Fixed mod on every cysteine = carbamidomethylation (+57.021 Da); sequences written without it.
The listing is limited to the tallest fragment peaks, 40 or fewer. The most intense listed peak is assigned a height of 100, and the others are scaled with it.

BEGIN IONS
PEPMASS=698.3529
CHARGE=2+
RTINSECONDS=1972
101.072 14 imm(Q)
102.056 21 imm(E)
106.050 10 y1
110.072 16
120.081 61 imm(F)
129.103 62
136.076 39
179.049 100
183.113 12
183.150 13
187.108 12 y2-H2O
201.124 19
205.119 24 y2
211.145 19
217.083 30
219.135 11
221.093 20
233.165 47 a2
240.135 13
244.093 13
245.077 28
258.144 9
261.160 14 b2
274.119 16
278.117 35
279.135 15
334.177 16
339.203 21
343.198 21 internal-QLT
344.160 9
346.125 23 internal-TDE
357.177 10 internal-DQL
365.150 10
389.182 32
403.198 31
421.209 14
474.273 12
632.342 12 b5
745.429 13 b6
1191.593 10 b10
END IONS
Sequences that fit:
1) LFKDQLTTDEVS (85%)
PTMs: none | Formula: C61H98N14O23 | Neutral mass: 1394.691 Da | Cleavage: one end was not made by the enzyme | Residues whose order the peaks leave open: L1-F2, K3-Q5, T7-E10

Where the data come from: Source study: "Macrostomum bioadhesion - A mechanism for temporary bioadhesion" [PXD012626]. Sample species: Macrostomum lignano. Sample conditions: strain: DV1. Enzyme used for proteolysis: trypsin. Instrument = Q Exactive; fragmentation = HCD.